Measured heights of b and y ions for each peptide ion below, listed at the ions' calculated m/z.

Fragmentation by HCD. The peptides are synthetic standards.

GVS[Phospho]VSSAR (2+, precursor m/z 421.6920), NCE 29
157.097 140 b2
175.119 100 y1
246.156 30 y2
324.096 70 b3
333.188 130 y3
420.220 999 y4
519.289 270 y5
668.265 20 b7
686.287 170 y6

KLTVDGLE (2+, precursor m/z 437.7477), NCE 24
148.060 999 y1
242.186 30 b2
261.145 50 y2
307.679 20 b6 2+
318.166 20 y3
343.234 40 b3
433.193 30 y4
442.302 70 b4
532.261 10 y5
557.329 60 b5
614.351 430 b6
633.309 10 y6
727.435 659 b7

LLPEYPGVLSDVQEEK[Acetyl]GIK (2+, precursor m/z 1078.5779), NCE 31
147.113 70 y1
227.175 90 b2
260.197 20 y2
317.218 150 y3
324.228 30 b3
453.271 80 b4
487.324 220 y4
616.366 180 y5
745.409 160 y6
770.914 490 y14 2+
852.446 260 y15 2+
869.477 30 b8
873.468 190 y7
965.494 140 y17 2+
972.536 240 y8
1087.563 160 y9
1174.595 509 y10
1287.679 500 y11
1386.747 70 y12
1443.769 170 y13
1540.822 999 y14
1703.885 70 y15
1929.980 30 y17

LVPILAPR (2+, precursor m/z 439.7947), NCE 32
175.119 60 y1
213.160 70 b2
272.172 60 y2
333.719 280 y6 2+
343.209 150 y3
456.293 999 y4
569.377 340 y5
666.430 579 y6

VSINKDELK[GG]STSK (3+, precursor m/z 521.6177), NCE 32
147.113 110 y1
187.108 210 b2
234.145 80 y2
332.685 30 y5 2+
335.193 60 y3
422.225 240 y4
575.309 190 y9 2+
632.331 569 y10 2+
657.357 30 b6
664.362 240 y5
665.354 70 b11 2+
688.873 280 y11 2+
732.389 999 y12 2+
777.446 110 y6
786.399 50 b7
899.483 20 b8
906.489 100 y7
1021.516 340 y8
1149.611 130 y9
1263.654 70 y10